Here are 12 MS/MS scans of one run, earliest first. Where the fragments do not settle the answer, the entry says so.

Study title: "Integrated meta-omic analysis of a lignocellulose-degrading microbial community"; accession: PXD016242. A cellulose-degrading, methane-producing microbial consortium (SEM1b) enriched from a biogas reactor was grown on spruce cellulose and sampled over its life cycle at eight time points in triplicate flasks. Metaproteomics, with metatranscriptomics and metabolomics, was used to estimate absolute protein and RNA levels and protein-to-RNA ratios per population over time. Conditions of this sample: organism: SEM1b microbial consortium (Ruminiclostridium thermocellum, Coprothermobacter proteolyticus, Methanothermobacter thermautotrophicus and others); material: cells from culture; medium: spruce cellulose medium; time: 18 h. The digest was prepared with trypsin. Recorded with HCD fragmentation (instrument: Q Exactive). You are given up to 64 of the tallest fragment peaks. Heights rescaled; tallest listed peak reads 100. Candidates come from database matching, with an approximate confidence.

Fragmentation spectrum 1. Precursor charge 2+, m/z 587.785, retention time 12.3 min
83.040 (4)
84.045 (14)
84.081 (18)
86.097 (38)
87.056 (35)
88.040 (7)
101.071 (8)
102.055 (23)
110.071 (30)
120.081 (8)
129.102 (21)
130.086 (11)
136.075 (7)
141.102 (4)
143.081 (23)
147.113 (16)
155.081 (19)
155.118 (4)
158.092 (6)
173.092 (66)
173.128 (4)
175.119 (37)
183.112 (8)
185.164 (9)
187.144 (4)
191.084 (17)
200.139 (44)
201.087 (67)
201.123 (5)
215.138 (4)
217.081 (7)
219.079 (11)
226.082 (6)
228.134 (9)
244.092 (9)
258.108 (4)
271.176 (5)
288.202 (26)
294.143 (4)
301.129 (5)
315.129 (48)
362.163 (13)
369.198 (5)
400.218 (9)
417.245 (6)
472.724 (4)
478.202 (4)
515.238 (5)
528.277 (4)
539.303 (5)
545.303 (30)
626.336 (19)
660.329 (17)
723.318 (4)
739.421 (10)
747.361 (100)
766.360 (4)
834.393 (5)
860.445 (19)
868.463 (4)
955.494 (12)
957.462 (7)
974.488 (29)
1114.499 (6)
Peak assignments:
- y(1) +R, 175.119
- y(3) +GH, 369.198
- y(5) +AV, 539.303
- y(6) +S, 626.336
- y(7) +I, 739.421
- y(8) +E, 868.463
- y(9) +S, 955.494
- b(2) +SM, 219.079
- y(1)-NH3, 158.092
- a(2), 191.084
- imm. E-H2O, 84.045
- imm. L/I, 86.097
- imm. E, 102.055
- imm. H, 110.071
Ranking:
1. SMSEISAVGHR at M+1 (confidence 0.85)

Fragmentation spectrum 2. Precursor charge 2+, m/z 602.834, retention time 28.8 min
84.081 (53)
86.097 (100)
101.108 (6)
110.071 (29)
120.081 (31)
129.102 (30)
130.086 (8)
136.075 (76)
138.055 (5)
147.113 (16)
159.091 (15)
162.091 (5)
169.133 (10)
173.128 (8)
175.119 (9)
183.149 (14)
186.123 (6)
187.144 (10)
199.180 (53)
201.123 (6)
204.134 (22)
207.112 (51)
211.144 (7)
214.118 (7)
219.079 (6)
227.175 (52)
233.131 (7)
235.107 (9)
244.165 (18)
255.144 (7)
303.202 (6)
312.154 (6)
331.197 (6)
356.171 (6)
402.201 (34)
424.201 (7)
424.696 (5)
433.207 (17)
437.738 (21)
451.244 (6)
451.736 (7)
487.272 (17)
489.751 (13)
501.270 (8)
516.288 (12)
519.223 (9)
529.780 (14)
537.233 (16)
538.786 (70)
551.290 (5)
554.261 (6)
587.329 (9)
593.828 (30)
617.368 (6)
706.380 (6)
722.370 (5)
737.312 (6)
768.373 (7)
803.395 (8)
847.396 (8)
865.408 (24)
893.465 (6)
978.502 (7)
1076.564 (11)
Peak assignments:
- y(1) +K, 147.113
- y(2) +G, 204.134
- y(3) +V, 303.202
- y(8), 865.408
- y(8)++, 433.207
- y(9)++ +L, 489.751
- b(2) +LL, 227.175
- b(7), 803.395
- y(1)-H2O, 129.102
- y(1)-NH3, 130.086
- y(2)-H2O, 186.123
- y(8)-H2O, 847.396
- y(8)-H2O++, 424.201
- y(8)-NH3++, 424.696
- a(2), 199.180
- parent-H2O++, 593.828
- imm. K-NH3, 84.081
- imm. L/I, 86.097
- imm. K, 101.108
Ranking:
1. LLLPVDNVVGK + a calcium ion in place of two protons (+37.947 Da) (site open) (confidence 0.90)

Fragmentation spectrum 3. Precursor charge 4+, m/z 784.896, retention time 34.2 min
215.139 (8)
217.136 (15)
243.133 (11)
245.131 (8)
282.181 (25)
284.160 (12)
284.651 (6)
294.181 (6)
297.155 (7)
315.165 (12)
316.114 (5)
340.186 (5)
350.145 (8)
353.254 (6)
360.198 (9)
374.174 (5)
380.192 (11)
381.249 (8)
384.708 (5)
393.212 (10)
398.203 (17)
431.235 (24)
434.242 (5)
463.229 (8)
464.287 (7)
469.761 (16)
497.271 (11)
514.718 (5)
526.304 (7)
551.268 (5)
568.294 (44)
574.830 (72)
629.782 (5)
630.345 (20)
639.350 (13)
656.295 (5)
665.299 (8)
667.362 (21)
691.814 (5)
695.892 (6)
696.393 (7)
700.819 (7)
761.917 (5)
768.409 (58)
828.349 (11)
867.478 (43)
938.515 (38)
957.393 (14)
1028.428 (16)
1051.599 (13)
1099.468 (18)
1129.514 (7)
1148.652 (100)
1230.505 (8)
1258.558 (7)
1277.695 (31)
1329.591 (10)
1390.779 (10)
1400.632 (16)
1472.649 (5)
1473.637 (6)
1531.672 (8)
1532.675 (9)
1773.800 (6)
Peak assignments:
- y(3) +ANR, 360.198
- y(4) +A, 431.235
- y(5) +H, 568.294
- y(5)++, 284.651
- y(6) +V, 667.362
- y(7) +T, 768.409
- y(7)++, 384.708
- y(8) +V, 867.478
- y(8)++, 434.242
- y(9) +A, 938.515
- y(9)++, 469.761
- y(10) +L, 1051.599
- y(10)++, 526.304
- y(11) +P, 1148.652
- y(11)++, 574.830
- y(12) +E, 1277.695
- y(12)++, 639.350
- y(13) +I, 1390.779
- y(13)++, 695.892
- b(3) +NVT, 315.165
- y(5)-NH3, 551.268
- y(12)-H2O++, 630.345
- b(3)-H2O, 297.155
- b(4)-H2O, 398.203
- b(5)-H2O, 497.271
- IE-CO internal, 215.139
- MI-CO internal, 217.136
- IE internal, 243.133
- MI internal, 245.131
- PLA internal, 282.181
- DEA internal, 316.114
- IEP internal, 340.186
- PDH internal, 350.145
- MIE internal, 374.174
- PLAV internal, 381.249
- PDHL internal, 463.229
- y(13)++ isotope, 696.393
Ranking:
1. NVTTVPDHLSYDEAAMIEPLAVTVHAANR at M+2 (confidence 0.90)

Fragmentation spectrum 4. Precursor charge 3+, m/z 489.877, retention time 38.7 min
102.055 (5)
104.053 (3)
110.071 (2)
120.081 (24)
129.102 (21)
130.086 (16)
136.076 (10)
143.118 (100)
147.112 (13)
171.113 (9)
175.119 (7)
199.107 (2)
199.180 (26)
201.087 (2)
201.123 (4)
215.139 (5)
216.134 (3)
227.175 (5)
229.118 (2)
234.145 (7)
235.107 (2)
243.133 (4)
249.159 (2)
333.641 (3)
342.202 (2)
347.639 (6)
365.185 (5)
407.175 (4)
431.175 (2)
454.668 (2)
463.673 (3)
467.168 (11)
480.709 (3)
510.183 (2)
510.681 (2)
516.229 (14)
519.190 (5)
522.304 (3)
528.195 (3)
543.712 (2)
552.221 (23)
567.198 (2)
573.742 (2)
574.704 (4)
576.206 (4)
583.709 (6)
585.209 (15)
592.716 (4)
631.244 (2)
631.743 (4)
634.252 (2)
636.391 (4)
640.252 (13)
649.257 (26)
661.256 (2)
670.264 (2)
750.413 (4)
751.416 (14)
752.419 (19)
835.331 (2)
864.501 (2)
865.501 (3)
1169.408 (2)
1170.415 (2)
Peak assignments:
- y(1) +K, 147.112
- y(2) +S, 234.145
- y(3) +M, 365.185
- y(8)++, 528.195
- y(9)++ +E, 592.716
- y(10)++ +L, 649.257
- b(2) +GI, 171.113
- y(1)-H2O, 129.102
- y(1)-NH3, 130.086
- y(2)-H2O, 216.134
- y(8)-H2O++, 519.190
- y(9)-H2O++, 583.709
- y(10)-H2O++, 640.252
- a(2), 143.118
- IL-CO internal, 199.180
- LE-CO internal, 215.139
- IL internal, 227.175
- LE internal, 243.133
- imm. E, 102.055
- imm. M, 104.053
- imm. F, 120.081
Ranking:
1. GILEENFFDMSK + a calcium ion in place of two protons (+37.947 Da) (site open) (confidence 0.90)

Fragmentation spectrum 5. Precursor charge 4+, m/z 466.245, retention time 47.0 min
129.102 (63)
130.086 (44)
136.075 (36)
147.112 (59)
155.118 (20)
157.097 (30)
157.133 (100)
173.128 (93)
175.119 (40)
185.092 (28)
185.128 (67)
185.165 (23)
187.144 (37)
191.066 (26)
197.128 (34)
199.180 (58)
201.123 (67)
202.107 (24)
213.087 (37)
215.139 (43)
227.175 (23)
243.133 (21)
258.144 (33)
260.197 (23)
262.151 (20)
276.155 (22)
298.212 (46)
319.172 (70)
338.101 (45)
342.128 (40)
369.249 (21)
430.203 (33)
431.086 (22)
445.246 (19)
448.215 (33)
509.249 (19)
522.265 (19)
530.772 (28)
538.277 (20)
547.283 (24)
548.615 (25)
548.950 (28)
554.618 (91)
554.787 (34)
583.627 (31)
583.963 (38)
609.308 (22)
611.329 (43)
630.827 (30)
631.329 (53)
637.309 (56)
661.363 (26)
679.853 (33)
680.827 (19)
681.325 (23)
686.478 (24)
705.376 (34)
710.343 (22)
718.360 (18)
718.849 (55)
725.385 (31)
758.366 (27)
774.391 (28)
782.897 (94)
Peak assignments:
- y(1) +K, 147.112
- y(2) +E, 276.155
- y(12)++, 718.360
- b(2) +AI, 185.128
- b(3) +L, 298.212
- y(1)-H2O, 129.102
- y(1)-NH3, 130.086
- y(2)-H2O, 258.144
- y(10)-NH3++, 609.308
- a(2), 157.133
Ranking:
1. AILESNMQMLRDALEK (confidence 0.30)
2. LSPDEVLLVVNAANIEK with a calcium ion in place of two protons (+37.947 Da); the site is not settled (confidence 0.25)
Different peptides fit this precursor.

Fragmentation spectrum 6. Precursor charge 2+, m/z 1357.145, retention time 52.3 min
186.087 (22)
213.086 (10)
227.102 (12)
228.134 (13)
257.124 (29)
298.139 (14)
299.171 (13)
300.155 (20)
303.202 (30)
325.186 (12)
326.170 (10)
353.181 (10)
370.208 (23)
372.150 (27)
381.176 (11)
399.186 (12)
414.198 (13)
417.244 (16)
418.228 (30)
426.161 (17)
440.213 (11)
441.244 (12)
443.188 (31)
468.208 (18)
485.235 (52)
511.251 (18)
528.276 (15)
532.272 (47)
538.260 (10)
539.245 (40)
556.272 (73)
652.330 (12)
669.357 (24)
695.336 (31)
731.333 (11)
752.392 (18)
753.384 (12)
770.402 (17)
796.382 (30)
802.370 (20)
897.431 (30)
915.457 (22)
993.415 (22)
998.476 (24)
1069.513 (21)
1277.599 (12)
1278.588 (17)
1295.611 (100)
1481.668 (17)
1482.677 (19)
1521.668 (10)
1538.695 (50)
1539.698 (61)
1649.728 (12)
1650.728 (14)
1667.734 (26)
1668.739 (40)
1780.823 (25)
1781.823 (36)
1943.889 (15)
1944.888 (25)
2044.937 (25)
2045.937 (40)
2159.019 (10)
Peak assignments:
- y(3) +GVK, 303.202
- y(4) +N(deam), 418.228
- y(5) +N, 532.272
- y(6) +Y, 695.336
- y(7) +T, 796.382
- y(8) +T, 897.431
- y(9) +T, 998.476
- y(10) +A, 1069.513
- y(12) +PE, 1295.611
- y(14) +GE, 1481.668
- y(15) +G, 1538.695
- y(16) +E, 1667.734
- y(17) +L, 1780.823
- y(18) +Y, 1943.889
- y(19) +T, 2044.937
- b(3) +DAI, 300.155
- b(4) +N, 414.198
- b(5) +A, 485.235
- b(6) +A, 556.272
- b(7) +I, 669.357
- b(8) +T, 770.402
- y(12)-H2O, 1277.599
- y(12)-NH3, 1278.588
- y(15)-NH3, 1521.668
- y(16)-H2O, 1649.728
- b(5)-NH3, 468.208
- b(6)-H2O, 538.260
- b(6)-NH3, 539.245
- b(7)-NH3, 652.330
- b(8)-H2O, 752.392
- b(8)-NH3, 753.384
- b(9)-H2O, 915.457
- a(6), 528.276
- NA internal, 186.087
- EP internal, 227.102
- IN internal, 228.134
- NAA internal, 257.124
- PEA internal, 298.139
- AIN internal, 299.171
- AINA internal, 370.208
- PEAT internal, 399.186
- y(14) isotope, 1482.677
- y(15) isotope, 1539.698
- y(16)-H2O isotope, 1650.728
- y(16) isotope, 1668.739
- y(17) isotope, 1781.823
- y(18) isotope, 1944.888
- y(19) isotope, 2045.937
Ranking:
1. DAINAAITYLEGGEPEATTTYNN(deam)GVK (confidence 0.85)
2. DAINAAITYLEGGEPEATTTYN(deam)NGVK (confidence 0.15)
The peaks do not settle the modification site.

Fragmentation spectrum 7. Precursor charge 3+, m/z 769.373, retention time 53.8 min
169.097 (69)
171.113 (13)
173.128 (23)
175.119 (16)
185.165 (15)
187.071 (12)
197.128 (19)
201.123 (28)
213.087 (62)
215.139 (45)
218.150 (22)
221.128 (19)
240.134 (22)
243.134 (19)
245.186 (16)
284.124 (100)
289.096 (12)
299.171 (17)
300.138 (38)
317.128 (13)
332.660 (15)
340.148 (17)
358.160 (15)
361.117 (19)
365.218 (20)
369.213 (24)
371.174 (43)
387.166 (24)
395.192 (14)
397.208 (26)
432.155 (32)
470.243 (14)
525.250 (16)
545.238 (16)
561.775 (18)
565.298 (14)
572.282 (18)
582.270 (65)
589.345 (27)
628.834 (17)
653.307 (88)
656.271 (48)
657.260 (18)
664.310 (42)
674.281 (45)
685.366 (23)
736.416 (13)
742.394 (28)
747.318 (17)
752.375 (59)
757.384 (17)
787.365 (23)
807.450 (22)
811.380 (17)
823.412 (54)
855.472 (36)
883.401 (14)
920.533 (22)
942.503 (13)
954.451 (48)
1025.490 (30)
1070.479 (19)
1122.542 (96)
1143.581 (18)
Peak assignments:
- y(2) +AK, 218.150
- y(3) +F, 365.218
- y(4) +C(cam), 525.250
- y(5) +G, 582.270
- y(6) +A, 653.307
- y(7) +V, 752.375
- y(8) +A, 823.412
- y(9) +M, 954.451
- y(10) +A, 1025.490
- y(11) +P, 1122.542
- y(11)++, 561.775
- b(2) +EI, 243.134
- b(3) +D, 358.160
- b(6) +MNA, 674.281
- b(7) +I, 787.365
- b(10) +PDA, 1070.479
- y(2)-NH3, 201.123
- b(3)-H2O, 340.148
- b(6)-H2O, 656.271
- b(6)-NH3, 657.260
- a(2), 215.139
- PA internal, 169.097
- AV internal, 171.113
- DA internal, 187.071
- PD internal, 213.087
- PDA internal, 284.124
- AGC(cam) internal, 289.096
- NAI internal, 299.171
- PAM internal, 300.138
- MNA internal, 317.128
- DMN internal, 361.117
- PAMA internal, 371.174
- AIPD internal, 397.208
- DMNA internal, 432.155
- PAMAV internal, 470.243
- PDALPA internal, 565.298
Ranking:
1. EIDMNAIPDALPAMAVAGC(cam)FAK at M+1 (confidence 0.99)

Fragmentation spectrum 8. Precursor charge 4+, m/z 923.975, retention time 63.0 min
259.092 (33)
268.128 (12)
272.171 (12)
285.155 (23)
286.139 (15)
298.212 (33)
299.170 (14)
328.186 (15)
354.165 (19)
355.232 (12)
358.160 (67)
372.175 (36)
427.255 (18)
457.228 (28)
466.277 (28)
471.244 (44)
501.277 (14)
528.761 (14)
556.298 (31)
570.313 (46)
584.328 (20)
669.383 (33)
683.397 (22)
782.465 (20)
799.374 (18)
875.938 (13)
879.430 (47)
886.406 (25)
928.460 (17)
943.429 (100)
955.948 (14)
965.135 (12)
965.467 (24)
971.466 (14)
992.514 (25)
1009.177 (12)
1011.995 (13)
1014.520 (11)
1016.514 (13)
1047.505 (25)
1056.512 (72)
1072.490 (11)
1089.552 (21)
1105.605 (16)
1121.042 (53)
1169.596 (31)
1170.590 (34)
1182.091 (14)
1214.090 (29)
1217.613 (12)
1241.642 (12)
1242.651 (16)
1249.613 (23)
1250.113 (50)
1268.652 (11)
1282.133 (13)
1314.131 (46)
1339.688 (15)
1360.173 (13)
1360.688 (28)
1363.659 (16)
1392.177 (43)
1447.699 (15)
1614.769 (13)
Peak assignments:
- y(3) +YKR, 466.277
- y(25)++, 1363.659
- y(26)++ +G, 1392.177
- y(26)+++, 928.460
- y(30)+++, 1089.552
- b(3) +VVV, 298.212
- b(4) +E, 427.255
- b(5) +E, 556.298
- b(6) +L, 669.383
- b(7) +L, 782.465
- y(27)-NH3++, 1447.699
Ranking:
1. VVVEELLQGPEASVFALC(cam)NGADAVILGTAM(cam)DYKR (confidence 0.10)
2. VVVEELLQGPEASVFALC(cam)NGAD(cam)AVILGTAMDYKR (confidence 0.10)
3. VVVEELLQGPEASVFALC(cam)NGADAVILGTAMD(cam)YKR (confidence 0.05)
4. VVVEELLQGPE(cam)ASVFALC(cam)NGADAVILGTAMDYKR (confidence 0.05)
The peaks do not settle the modification site.

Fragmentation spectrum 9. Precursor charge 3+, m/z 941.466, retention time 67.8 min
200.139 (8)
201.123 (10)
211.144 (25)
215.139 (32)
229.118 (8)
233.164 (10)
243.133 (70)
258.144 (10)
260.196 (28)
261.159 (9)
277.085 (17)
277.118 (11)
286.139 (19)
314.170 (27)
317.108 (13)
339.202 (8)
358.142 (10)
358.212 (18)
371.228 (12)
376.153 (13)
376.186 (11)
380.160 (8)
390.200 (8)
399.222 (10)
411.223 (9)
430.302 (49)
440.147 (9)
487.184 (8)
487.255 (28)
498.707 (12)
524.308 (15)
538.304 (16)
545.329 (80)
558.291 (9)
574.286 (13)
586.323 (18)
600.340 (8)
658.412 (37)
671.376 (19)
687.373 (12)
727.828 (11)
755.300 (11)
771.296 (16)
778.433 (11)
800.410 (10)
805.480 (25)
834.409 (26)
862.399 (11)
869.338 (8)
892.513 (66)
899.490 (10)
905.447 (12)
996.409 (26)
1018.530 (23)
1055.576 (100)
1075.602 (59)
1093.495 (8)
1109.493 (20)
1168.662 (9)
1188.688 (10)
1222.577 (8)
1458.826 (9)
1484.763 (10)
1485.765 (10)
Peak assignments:
- y(2) +LK, 260.196
- y(4) +GI, 430.302
- y(5) +N(deam), 545.329
- y(6) +L, 658.412
- y(7) +F, 805.480
- y(8) +S, 892.513
- y(9) +Y, 1055.576
- y(10) +I, 1168.662
- y(13) +SDN, 1484.763
- b(2) +LE, 243.133
- b(3) +A, 314.170
- b(4) +P, 411.223
- b(5) +L, 524.308
- b(6) +F, 671.376
- b(8) +EV, 899.490
- a(2), 215.139
- EV-CO internal, 201.123
- PL internal, 211.144
- EV internal, 229.118
- LF-CO internal, 233.164
- LF internal, 261.159
- M(ox)E internal, 277.085
- FE internal, 277.118
- LN(deam)G internal, 286.139
- SDN internal, 317.108
- EVM(ox)-H2O internal, 358.142
- PLF internal, 358.212
- EVM(ox) internal, 376.153
- FEV internal, 376.186
- LFE internal, 390.200
- LN(deam)GI internal, 399.222
- M(ox)EY internal, 440.147
- PLFE internal, 487.255
- PLFEV internal, 586.323
- y(13) isotope, 1485.765
Ranking:
1. LEAPLFEVM(ox)EYSDNIYSFLN(deam)GILK (confidence 0.99)

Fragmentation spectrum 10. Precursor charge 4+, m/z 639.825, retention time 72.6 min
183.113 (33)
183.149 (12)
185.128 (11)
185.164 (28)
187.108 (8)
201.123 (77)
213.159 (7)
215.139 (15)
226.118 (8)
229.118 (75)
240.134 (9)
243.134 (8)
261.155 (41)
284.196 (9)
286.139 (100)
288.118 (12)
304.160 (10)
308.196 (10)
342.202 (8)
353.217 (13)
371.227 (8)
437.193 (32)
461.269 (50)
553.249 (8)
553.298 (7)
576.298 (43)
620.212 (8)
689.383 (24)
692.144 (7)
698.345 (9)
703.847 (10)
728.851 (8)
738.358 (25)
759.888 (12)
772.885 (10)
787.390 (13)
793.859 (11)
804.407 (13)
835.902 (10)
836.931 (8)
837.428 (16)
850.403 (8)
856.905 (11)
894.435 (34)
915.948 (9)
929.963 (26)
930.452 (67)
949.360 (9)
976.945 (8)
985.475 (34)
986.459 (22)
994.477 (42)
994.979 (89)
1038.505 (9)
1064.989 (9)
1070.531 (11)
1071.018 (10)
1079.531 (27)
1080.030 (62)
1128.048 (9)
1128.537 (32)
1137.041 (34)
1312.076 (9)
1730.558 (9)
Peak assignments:
- y(2) +NK, 261.155
- y(4) +SI, 461.269
- y(5) +D, 576.298
- y(6) +I, 689.383
- y(7) +D, 804.407
- y(9) +AY, 1038.505
- y(16)++, 894.435
- y(17)++ +A, 929.963
- y(18)++ +E, 994.477
- y(20)++ +GL, 1079.531
- y(21)++ +D, 1137.041
- b(3) +AVI, 284.196
- y(7)-NH3, 787.390
- y(18)-H2O++, 985.475
- y(20)-H2O++, 1070.531
- y(20)-NH3++, 1071.018
- y(21)-H2O++, 1128.048
- y(21)-NH3++, 1128.537
- IDG internal, 286.139
- y(18)++ isotope, 994.979
- y(20)++ isotope, 1080.030
Ranking:
1. AVIDGLEADVVTLALAYDIDSINK, carrying a calcium ion in place of two protons (+37.947 Da) at an undetermined site (confidence 0.40)

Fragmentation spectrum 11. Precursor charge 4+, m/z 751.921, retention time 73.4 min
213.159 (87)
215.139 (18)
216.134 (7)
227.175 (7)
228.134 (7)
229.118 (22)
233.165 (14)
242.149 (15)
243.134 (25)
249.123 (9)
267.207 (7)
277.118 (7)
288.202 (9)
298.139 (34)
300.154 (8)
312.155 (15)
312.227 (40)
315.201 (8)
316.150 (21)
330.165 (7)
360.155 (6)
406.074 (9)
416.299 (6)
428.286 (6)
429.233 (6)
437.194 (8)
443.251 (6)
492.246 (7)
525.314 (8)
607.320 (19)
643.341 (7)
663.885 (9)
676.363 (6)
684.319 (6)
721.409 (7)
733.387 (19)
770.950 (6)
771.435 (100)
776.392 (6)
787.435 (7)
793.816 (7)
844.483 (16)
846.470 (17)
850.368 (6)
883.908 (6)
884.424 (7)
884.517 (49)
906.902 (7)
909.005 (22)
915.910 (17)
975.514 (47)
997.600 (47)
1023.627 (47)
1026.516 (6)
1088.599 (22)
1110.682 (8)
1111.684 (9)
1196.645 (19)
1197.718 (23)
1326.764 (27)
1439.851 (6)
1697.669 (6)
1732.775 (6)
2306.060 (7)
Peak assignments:
- y(3) +LRK, 416.299
- y(6) +PEE, 771.435
- y(7) +L, 884.517
- y(8) +I, 997.600
- y(9) +L, 1110.682
- y(10) +S, 1197.718
- y(11) +E, 1326.764
- y(11)++, 663.885
- y(12) +I, 1439.851
- y(13)++ +T, 770.950
- y(14)++ +F, 844.483
- y(15)++ +E, 909.005
- b(2) +SK, 216.134
- b(4) +FE, 492.246
- b(6) +AL, 676.363
- b(7) +G, 733.387
- b(8) +L, 846.470
- b(9) +E, 975.514
- b(10) +L, 1088.599
- LV internal, 213.159
- TI internal, 215.139
- LI internal, 227.175
- VE internal, 229.118
- ALG internal, 242.149
- LE internal, 243.134
- FT internal, 249.123
- FE internal, 277.118
- GLE internal, 300.154
- IES-H2O internal, 312.155
- IES internal, 330.165
- IESL internal, 443.251
- y(9) isotope, 1111.684
Ranking:
1. SKFEALGLELVEFTIESLILPEELRK at M+1 (confidence 0.99)

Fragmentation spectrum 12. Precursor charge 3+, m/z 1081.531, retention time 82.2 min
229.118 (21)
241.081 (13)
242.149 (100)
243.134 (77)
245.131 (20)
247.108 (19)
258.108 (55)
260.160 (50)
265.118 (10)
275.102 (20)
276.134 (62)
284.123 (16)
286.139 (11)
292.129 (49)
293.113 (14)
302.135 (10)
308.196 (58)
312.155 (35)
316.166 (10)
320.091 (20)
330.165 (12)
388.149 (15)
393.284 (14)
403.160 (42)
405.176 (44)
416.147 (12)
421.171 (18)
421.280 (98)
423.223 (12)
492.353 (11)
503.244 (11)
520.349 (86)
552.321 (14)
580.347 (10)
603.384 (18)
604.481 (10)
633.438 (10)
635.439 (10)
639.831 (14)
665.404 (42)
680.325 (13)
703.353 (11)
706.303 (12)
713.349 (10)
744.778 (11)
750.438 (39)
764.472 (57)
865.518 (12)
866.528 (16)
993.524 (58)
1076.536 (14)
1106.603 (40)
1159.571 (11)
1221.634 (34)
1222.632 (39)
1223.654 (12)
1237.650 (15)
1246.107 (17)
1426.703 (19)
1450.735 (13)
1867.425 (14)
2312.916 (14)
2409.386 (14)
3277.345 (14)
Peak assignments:
- y(2) +QI, 260.160
- y(3) +Y, 423.223
- y(5) +QE, 680.325
- b(2) +ML, 245.131
- b(5) +PPL, 552.321
- b(6) +I, 665.404
- b(7) +V, 764.472
- b(8) +T, 865.518
- b(11) +EQD, 1237.650
- y(2)-H2O, 242.149
- y(2)-NH3, 243.134
- b(8) isotope, 866.528
Ranking:
1. MLPPLIVTEQDIDGM(ox)IDTLDSVFQEYQI at M+3 (confidence 0.90)